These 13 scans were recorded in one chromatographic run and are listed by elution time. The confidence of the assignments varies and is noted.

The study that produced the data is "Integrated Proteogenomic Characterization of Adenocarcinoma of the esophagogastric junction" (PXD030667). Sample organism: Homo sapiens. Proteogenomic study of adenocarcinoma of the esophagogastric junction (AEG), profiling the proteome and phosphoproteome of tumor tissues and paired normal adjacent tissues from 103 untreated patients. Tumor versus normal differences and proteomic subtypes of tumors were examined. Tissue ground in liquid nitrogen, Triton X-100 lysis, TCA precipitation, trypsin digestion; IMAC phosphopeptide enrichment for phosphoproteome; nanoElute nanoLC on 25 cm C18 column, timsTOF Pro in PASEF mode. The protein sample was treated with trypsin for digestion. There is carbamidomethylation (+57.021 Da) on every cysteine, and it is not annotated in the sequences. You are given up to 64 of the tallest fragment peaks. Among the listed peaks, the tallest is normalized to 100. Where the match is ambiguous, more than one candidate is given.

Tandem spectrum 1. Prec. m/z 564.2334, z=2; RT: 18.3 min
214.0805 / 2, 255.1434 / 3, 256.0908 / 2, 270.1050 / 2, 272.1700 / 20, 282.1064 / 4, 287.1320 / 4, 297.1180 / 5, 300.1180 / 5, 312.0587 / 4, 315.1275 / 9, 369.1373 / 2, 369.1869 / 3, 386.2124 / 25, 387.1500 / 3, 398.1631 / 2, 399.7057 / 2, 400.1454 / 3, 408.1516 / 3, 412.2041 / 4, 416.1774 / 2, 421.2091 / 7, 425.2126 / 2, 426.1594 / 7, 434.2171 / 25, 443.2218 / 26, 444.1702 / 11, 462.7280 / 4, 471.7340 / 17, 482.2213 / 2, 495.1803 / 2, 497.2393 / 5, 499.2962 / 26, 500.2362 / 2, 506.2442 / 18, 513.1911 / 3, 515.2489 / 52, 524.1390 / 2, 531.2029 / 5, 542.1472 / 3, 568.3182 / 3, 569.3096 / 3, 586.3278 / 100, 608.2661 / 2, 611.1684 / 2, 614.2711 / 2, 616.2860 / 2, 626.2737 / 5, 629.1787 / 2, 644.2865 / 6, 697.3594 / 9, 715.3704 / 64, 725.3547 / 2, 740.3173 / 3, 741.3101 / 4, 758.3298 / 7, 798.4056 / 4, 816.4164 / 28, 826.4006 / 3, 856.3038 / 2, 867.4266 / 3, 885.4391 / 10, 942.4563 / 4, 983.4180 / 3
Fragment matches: y2 (272.1700), y3 (386.2124), y4 (499.2962), y5 (586.3278), y6 (715.3704), y7 (816.4164), y8 (983.4180), b3 (312.0587), b5 (542.1472), b6 (629.1787), b8 (856.3038), y2-NH3 (255.1434), y3-NH3 (369.1869), y5-H2O (568.3182), y6-H2O (697.3594), y7-H2O (798.4056), y7-H2O^2 (399.7057), y8-H3PO4 (885.4391), y8-H3PO4^2 (443.2218), y9-H3PO4 (942.4563), y9-H3PO4^2 (471.7340), b3-H3PO4 (214.0805), b4-H3PO4 (315.1275), b5-H3PO4 (444.1702), b5-H2O (524.1390), b6-H3PO4 (531.2029), b6-H2O (611.1684), b7-H3PO4 (644.2865), b8-H3PO4 (758.3298), parent-H3PO4^2 (515.2489)
Proposed peptide: SGS[+79.9663]TESLNPR
Certainty: near certain
Next best: nothing close
Modified residues: phosphorylation on S3 | Error: -11.8 ppm | Bond coverage: 7 of 9

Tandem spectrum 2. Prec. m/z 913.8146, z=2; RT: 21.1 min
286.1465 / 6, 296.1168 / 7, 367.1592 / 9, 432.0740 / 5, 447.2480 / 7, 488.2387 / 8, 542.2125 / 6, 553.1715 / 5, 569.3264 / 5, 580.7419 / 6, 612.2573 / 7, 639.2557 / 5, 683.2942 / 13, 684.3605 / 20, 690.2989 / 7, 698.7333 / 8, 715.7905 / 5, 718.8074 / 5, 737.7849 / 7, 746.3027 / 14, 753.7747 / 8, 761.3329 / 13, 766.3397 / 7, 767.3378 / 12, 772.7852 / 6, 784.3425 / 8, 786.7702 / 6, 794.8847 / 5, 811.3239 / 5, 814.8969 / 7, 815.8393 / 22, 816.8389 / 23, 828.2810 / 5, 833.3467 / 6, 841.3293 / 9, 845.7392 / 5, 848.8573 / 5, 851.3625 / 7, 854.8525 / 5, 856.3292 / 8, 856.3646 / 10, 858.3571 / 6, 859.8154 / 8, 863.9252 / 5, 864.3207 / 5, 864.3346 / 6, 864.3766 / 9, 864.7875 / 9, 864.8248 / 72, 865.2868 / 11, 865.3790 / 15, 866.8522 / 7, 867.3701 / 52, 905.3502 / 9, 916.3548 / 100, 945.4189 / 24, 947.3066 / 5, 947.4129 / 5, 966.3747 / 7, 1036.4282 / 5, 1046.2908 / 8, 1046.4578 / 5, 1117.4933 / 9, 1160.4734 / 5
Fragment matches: y4 (488.2387), y6 (684.3605), y7 (851.3625), y8 (966.3747), y7-H2O (833.3467), y13-H2O^2 (772.7852), b4-H3PO4 (367.1592), parent-H3PO4^2 (864.8248)
Proposed peptide: S[+79.9663]PEAS[+79.9663]QTDS[+79.9663]PVESPR
Certainty: toss-up
Next best: S[+79.9663]PEASQT[+79.9663]DS[+79.9663]PVESPR - long shot; SPEAS[+79.9663]QT[+79.9663]DS[+79.9663]PVESPR - long shot

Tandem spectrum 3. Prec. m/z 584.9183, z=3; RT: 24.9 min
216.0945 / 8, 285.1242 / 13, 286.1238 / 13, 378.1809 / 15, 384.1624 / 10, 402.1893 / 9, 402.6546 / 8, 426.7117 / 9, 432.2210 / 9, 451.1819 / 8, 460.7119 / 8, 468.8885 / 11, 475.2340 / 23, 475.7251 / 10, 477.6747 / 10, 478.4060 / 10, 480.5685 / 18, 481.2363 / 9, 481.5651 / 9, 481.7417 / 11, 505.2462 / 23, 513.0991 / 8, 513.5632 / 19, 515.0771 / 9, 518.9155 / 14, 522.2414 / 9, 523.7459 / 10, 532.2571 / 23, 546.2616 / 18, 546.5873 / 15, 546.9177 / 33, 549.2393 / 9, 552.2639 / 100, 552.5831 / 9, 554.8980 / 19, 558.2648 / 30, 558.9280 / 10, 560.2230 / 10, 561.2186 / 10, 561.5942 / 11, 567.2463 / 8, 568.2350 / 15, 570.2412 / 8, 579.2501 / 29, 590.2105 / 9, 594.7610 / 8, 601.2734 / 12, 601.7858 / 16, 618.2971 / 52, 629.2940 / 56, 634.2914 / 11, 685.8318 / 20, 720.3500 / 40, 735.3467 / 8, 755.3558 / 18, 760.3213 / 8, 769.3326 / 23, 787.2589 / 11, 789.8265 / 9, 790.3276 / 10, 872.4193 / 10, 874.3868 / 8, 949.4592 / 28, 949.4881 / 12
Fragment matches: y4 (432.2210), y5 (618.2971), y6 (755.3558), y6^2 (378.1809), y7^2 (426.7117), y8 (949.4592), y8^2 (475.2340), y9^2 (532.2571), y11^2 (629.2940), y12^2 (685.8318), y13^2 (769.3326), b2 (216.0945), b7^2 (402.6546), b8^2 (451.1819), b10^2 (568.2350), b14^2 (789.8265), y5-NH3 (601.2734), y9-NH3^2 (523.7459), y13-H3PO4^2 (720.3500), y13-H2O^2 (760.3213), b8-H3PO4^2 (402.1893), parent-H3PO4^3 (552.2639), parent-NH3^3 (579.2501), b14^2 isotope (790.3276)
Proposed peptide: TNS[+79.9663]IGHNPPHWGAER
Certainty: near certain
Next best: nothing close
Modified residues: phosphorylation on S3 | Error: -11.3 ppm | Bond coverage: 10 of 14

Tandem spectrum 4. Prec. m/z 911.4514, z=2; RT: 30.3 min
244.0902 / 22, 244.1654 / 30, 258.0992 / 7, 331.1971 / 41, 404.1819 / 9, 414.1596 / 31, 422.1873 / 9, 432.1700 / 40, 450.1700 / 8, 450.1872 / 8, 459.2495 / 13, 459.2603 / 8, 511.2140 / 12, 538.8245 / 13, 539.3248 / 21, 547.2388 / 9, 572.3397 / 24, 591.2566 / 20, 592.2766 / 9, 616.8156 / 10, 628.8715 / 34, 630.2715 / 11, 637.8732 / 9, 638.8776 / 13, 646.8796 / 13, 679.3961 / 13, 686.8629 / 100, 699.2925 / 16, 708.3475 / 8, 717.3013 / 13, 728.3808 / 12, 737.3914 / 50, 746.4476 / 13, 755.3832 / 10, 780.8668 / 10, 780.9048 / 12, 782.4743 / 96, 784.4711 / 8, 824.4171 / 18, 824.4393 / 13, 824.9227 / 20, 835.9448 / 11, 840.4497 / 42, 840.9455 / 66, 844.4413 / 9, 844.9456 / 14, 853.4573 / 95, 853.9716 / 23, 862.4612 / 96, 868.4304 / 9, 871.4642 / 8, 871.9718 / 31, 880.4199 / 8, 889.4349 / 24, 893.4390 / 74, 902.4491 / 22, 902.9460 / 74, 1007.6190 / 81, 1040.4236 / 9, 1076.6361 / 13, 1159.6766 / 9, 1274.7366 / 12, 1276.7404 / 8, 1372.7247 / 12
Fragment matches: y2 (244.1654), y3 (331.1971), y4 (459.2603), y5 (572.3397), y7 (782.4743), y9 (1007.6190), y12 (1372.7247), y12^2 (686.8629), y13^2 (737.3914), y14^2 (780.9048), y15^2 (824.4171), b5 (450.1872), b6 (547.2388), b10 (1040.4236), y10-H3PO4 (1076.6361), y10-H3PO4^2 (538.8245), y12-H3PO4 (1274.7366), y12-H3PO4^2 (637.8732), y13-H2O^2 (728.3808), b3-H2O (244.0902), b5-H2O (432.1700), b7-H2O (630.2715), b8-H3PO4 (717.3013), b15-H2O^2 (780.8668), a5 (422.1873), parent-H3PO4^2 (862.4612), parent-H2O^2 (902.4491), parent-NH3^2 (902.9460), internal-PTS[+79.9663]PK (591.2566), y15^2 isotope (824.9227)
Proposed peptide: SSSSTPTS[+79.9663]PKPLLQSPK
Certainty: near certain
Next best: nothing close
Modified residues: phosphorylation on S8 | Error: -2.1 ppm | Bond coverage: 11 of 16

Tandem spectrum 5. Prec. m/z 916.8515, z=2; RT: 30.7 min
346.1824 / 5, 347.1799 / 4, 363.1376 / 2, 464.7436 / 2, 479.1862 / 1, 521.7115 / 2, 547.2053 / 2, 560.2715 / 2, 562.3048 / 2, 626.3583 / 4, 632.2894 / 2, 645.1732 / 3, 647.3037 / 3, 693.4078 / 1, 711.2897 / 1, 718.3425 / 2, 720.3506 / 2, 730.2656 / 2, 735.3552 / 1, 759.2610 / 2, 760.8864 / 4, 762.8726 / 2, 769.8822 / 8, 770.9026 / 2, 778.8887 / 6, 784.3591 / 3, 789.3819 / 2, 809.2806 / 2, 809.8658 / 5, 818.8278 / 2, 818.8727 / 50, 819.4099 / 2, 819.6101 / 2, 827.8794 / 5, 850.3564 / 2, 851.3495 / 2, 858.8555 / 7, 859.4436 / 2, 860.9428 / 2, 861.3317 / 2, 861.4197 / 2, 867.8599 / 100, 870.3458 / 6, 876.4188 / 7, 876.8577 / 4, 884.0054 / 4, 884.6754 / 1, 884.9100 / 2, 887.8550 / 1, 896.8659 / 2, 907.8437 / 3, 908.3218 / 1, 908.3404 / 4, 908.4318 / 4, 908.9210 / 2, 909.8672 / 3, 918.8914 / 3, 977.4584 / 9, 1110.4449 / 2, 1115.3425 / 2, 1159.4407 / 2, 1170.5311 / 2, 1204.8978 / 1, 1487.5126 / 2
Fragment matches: y3 (346.1824), y5 (560.2715), y6 (647.3037), y7 (718.3425), y8 (789.3819), y9 (876.4188), y10 (977.4584), b9 (1115.3425), b13 (1487.5126), y15-H3PO4^2 (784.3591), b5-H3PO4 (645.1732), parent-H3PO4^2 (867.8599), parent-H2O^2 (907.8437), parent-NH3^2 (908.3404)
Proposed peptide: S[+79.9663]RT[+79.9663]AS[+79.9663]LTSAASVDGNR
Certainty: very likely
Next best: nothing close
Modified residues: phosphorylation on S1, phosphorylation on T3 and phosphorylation on S5 | Error: -1.1 ppm | Bond coverage: 7 of 15

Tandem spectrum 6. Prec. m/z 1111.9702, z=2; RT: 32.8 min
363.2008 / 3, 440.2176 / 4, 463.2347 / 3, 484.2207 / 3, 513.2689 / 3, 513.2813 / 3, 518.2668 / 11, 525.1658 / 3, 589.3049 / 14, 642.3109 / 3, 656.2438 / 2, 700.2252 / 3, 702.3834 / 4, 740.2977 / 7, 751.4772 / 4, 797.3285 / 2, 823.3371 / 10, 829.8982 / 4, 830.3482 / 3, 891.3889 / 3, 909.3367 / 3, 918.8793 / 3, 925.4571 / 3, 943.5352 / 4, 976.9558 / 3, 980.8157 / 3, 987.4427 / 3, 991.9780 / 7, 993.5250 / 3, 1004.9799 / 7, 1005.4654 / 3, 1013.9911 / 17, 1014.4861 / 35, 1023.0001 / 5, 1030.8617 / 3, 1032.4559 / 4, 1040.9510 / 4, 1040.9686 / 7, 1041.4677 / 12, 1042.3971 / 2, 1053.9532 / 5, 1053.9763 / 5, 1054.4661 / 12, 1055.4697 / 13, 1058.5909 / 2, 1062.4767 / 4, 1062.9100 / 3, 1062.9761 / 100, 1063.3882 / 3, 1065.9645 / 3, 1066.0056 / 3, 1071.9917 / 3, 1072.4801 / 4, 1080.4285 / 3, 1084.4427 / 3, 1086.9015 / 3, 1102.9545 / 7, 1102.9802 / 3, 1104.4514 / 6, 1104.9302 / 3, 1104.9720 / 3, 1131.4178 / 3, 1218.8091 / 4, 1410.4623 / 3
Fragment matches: y5 (518.2668), y6 (589.3049), y7 (702.3834), y9 (943.5352), b5-H3PO4 (513.2813), parent-H3PO4^2 (1062.4767), parent-NH3^2 (1102.9545), parent-H3PO4^2 isotope (1062.9761)
Proposed peptide: S[+79.9663]RTSVQT[+79.9663]EDDQLIAGQSAR at M+1
Certainty: long shot
Next best: S[+79.9663]RTS[+79.9663]VQTEDDQLIAGQSAR at M+1 - long shot; SRTS[+79.9663]VQT[+79.9663]EDDQLIAGQSAR at M+1 - long shot

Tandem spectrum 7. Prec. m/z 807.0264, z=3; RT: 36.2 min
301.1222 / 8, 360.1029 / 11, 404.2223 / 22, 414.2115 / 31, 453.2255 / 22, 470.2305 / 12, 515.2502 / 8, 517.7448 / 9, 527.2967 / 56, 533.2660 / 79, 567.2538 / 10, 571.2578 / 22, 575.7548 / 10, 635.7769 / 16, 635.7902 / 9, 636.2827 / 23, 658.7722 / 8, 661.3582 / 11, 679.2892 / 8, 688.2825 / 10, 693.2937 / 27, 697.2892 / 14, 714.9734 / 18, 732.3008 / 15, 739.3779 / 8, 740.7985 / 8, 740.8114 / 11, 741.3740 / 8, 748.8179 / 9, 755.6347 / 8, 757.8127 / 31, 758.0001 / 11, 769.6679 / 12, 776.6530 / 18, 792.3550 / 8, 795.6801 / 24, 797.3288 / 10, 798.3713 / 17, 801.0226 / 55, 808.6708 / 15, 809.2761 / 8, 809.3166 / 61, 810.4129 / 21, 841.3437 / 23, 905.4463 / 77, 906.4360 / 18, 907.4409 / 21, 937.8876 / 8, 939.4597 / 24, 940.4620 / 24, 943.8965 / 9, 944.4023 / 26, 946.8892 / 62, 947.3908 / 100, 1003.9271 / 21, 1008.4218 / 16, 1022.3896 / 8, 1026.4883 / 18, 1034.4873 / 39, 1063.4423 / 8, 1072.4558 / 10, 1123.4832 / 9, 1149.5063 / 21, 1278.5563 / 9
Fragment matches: y3 (404.2223), y4 (533.2660), y5 (661.3582), y7 (905.4463), y7^2 (453.2255), y8 (1034.4873), y8^2 (517.7448), y9 (1149.5063), y10 (1278.5563), y11^2 (697.2892), y12^2 (740.8114), y16^2 (946.8892), y18^3 (714.9734), b3 (414.2115), b4 (527.2967), b6 (739.3779), b7 (810.4129), b8 (939.4597), b8^2 (470.2305), b9 (1026.4883), b10^2 (571.2578), b11^2 (635.7769), b12^2 (693.2937), b13^2 (757.8127), b16^2 (943.8965), b17^2 (1008.4218), b18^2 (1072.4558), y4-H2O (515.2502), y11-H2O^2 (688.2825), y12-NH3^2 (732.3008), y16-H2O^2 (937.8876), b10-H2O (1123.4832), b13-H2O^2 (748.8179), b14-H2O^2 (797.3288), b18-H2O^2 (1063.4423), parent-H2O^3 (801.0226), internal-DED (360.1029), b11^2 isotope (636.2827), b8 isotope (940.4620), y16^2 isotope (947.3908)
Proposed peptide: IYHLPDAESDEDED[-18.0106]FKEQTR
Certainty: very likely
Next best: nothing close
Modified residues: dehydration on D14 | Error: -1.6 ppm | Bond coverage: 15 of 19

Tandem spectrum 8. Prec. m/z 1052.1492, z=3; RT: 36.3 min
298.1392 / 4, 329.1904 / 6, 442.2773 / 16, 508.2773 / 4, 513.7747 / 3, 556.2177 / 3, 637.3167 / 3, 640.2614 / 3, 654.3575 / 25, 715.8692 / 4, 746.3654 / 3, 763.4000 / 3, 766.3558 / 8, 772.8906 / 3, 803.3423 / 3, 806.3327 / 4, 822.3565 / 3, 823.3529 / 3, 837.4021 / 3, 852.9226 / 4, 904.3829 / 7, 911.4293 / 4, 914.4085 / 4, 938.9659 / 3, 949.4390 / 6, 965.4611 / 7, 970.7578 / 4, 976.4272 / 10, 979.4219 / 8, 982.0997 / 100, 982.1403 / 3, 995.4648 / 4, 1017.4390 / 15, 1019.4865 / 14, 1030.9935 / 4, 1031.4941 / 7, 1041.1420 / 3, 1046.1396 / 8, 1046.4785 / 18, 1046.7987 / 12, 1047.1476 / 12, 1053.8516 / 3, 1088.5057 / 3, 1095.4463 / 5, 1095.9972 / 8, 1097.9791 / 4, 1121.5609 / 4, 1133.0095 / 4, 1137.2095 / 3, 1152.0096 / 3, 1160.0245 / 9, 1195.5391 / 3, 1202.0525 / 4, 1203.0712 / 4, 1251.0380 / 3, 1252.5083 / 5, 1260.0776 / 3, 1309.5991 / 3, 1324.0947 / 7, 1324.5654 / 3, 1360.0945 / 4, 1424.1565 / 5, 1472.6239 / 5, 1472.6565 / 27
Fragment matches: y3 (329.1904), y4 (442.2773), y6 (654.3575), y9 (979.4219), y12^2 (640.2614), y16^2 (806.3327), y18^2 (904.3829), y20^2 (1017.4390), y25^2 (1324.0947), y28^2 (1472.6565), y28^3 (982.0997), b5 (508.2773), b6 (637.3167), b7 (766.3558), b8 (837.4021), b9 (965.4611), b10 (1121.5609), b19^2 (995.4648), b20^2 (1030.9935), b21^2 (1088.5057), b24^2 (1251.0380), y7-H2O (803.3423), b14-H2O^2 (763.4000), b24-H3PO4^2 (1202.0525), parent-H3PO4^3 (1019.4865), parent-H2O^3 (1046.1396), parent-NH3^3 (1046.4785), internal-PEA (298.1392), b20^2 isotope (1031.4941)
Proposed peptide: PIPEAEEAQRPEPVGTSSNADSAS[+79.9663]PDLGPR
Certainty: very likely
Next best: PIPEAEEAQRPEPVGTSSNADS[+79.9663]ASPDLGPR - long shot
Modified residues: phosphorylation on S24 | Error: +0.2 ppm | Bond coverage: 16 of 29

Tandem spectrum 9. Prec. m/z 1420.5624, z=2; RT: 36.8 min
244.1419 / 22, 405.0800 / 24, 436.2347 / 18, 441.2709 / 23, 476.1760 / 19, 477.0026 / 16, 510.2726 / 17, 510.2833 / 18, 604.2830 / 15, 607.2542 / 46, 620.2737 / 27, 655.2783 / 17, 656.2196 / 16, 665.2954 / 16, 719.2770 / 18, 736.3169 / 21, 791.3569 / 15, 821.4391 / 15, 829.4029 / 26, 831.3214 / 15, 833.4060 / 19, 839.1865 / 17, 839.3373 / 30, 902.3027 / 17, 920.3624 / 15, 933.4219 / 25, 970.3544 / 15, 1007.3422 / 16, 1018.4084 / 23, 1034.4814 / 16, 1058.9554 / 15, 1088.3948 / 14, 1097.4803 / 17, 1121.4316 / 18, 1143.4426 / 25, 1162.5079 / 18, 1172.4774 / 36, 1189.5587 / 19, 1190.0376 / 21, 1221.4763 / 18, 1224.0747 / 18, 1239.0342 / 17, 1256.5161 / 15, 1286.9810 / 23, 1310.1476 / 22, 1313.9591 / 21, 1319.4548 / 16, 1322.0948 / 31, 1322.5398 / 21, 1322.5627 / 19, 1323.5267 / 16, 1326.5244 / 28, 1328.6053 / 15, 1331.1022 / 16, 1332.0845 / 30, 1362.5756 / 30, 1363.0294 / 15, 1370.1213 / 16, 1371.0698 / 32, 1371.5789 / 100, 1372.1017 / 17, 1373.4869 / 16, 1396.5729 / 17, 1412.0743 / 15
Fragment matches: nothing assigned
Proposed peptide: unknown

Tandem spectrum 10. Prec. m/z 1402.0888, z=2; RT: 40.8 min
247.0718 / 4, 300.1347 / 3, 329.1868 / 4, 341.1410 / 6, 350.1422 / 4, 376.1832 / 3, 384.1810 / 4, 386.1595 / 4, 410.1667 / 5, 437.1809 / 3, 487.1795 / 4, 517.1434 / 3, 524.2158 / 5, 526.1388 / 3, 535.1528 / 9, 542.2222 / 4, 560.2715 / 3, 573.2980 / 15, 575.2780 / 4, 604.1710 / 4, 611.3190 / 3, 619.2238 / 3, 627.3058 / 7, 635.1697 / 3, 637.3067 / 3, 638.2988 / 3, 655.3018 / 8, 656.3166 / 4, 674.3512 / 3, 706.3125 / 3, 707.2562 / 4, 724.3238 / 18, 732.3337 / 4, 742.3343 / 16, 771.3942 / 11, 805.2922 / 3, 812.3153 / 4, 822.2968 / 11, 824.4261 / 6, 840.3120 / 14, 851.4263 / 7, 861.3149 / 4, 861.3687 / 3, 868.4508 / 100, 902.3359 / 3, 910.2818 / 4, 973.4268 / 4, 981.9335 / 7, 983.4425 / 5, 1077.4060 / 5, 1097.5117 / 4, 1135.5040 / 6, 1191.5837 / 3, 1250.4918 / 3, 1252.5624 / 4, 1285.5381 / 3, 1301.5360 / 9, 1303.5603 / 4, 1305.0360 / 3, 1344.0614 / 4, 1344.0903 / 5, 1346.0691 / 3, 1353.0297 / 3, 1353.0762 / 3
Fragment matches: y5 (573.2980), y6 (674.3512), y7 (771.3942), y8 (868.4508), y20^2 (981.9335), b8 (840.3120), y8-NH3 (851.4263), y20-NH3^2 (973.4268), y26-NH3^2 (1252.5624), b5-H2O (535.1528), b6-H3PO4 (542.2222), b7-H3PO4 (655.3018), b8-H3PO4 (742.3343), b8-H2O (822.2968), b11-H3PO4 (983.4425), a8 (812.3153)
Proposed peptide: NS[+79.9663]PSSSLSPGSGGTDSDSSFPPTPTAER at M+1
Certainty: toss-up
Next best: NSPSS[+79.9663]SLSPGSGGTDSDSSFPPTPTAER at M+1 - long shot; NSPSSSLS[+79.9663]PGSGGTDSDSSFPPTPTAER at M+1 - long shot; NSPSSS[+79.9663]LSPGSGGTDSDSSFPPTPTAER at M+1 - long shot

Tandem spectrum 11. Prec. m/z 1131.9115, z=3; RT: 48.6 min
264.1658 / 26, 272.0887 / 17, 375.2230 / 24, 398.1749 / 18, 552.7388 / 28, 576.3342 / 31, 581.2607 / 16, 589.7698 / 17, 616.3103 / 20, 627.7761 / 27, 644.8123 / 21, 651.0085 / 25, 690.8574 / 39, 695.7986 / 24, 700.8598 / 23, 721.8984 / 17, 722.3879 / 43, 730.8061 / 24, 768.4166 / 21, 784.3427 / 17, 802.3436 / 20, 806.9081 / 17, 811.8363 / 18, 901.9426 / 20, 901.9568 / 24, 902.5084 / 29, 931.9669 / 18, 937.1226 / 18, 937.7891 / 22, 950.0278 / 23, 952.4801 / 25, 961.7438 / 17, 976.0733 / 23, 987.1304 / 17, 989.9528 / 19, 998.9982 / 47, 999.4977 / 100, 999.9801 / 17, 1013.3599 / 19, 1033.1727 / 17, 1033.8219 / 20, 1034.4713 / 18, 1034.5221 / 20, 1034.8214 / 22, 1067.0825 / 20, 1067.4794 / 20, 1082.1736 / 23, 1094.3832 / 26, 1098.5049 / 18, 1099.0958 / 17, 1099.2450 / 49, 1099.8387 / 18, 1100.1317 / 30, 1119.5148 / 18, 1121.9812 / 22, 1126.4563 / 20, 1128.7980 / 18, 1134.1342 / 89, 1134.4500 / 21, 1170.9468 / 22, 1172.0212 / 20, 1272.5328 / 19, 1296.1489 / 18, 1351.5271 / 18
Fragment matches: y5 (576.3342), y16^2 (901.9568), y18^2 (998.9982), y19^2 (1034.5221), y18-H3PO4^2 (950.0278), b13-NH3^2 (690.8574), parent-H3PO4^3 (1099.2450), y18^2 isotope (999.4977)
Proposed peptide: ALLTWRPNSGETAPPPPS[+79.9663]PVSEKPLDTISQK
Certainty: long shot
Next best: ALLTWRPNSGETAPPPPSPVS[+79.9663]EKPLDTISQK - long shot

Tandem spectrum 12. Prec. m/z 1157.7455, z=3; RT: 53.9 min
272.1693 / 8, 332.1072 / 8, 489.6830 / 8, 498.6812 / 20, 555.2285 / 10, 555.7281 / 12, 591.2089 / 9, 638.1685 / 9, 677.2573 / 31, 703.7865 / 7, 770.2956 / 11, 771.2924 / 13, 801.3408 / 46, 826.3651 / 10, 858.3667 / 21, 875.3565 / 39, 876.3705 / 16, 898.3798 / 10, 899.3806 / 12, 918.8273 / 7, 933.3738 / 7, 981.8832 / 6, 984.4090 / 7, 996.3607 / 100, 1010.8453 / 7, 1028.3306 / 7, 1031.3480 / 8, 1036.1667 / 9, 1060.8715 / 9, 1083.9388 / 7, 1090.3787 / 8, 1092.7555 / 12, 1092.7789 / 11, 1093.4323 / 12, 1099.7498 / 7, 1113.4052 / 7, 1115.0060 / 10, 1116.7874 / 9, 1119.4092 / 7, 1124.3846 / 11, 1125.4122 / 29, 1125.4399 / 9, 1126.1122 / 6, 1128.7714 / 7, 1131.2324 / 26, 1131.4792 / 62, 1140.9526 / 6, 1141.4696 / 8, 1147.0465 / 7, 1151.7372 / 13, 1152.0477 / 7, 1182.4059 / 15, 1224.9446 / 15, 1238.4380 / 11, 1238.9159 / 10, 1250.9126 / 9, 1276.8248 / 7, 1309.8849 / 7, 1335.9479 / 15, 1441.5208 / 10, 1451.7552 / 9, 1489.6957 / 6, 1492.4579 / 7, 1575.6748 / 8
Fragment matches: y2 (272.1693), y8 (996.3607), y8^2 (498.6812), y9^2 (555.2285), y11^2 (677.2573), y13^2 (770.2956), y15^2 (875.3565), y24^2 (1335.9479), b5 (591.2089), b7 (801.3408), b8 (858.3667), b14 (1492.4579), y8-H3PO4 (898.3798), y8-H2O^2 (489.6830), y15-H3PO4^2 (826.3651), y17-NH3^2 (981.8832), parent-H2O^3 (1151.7372), parent-NH3^3 (1152.0477), internal-EDS (332.1072), y9^2 isotope (555.7281)
Proposed peptide: MQEDSPLGGGS[+79.9663]S[+79.9663]GEDDPLGEEDLPSEEDS[+79.9663]PR
Certainty: likely
Next best: MQEDSPLGGGS[+79.9663]S[+79.9663]GEDDPLGEEDLPS[+79.9663]EEDSPR - long shot

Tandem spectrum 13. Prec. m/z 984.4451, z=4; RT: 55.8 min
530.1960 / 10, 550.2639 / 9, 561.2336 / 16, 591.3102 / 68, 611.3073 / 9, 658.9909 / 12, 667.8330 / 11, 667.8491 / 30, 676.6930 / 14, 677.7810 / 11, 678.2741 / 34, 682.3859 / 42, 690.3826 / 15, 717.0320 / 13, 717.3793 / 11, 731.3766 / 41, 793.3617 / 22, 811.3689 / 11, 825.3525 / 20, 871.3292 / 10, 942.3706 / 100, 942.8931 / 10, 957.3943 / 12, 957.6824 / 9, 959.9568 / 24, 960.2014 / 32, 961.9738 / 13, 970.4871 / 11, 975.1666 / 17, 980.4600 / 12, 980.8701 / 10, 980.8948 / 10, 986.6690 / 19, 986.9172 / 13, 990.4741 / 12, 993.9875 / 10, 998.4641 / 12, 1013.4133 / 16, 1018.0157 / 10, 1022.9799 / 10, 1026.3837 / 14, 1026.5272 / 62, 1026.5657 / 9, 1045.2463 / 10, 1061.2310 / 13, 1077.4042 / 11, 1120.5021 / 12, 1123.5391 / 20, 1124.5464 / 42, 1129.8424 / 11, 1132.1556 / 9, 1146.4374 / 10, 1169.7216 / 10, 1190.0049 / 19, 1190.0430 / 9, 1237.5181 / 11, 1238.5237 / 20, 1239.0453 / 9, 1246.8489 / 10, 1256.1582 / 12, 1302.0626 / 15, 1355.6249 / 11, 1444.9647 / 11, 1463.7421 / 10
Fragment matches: nothing assigned
Proposed peptide: none found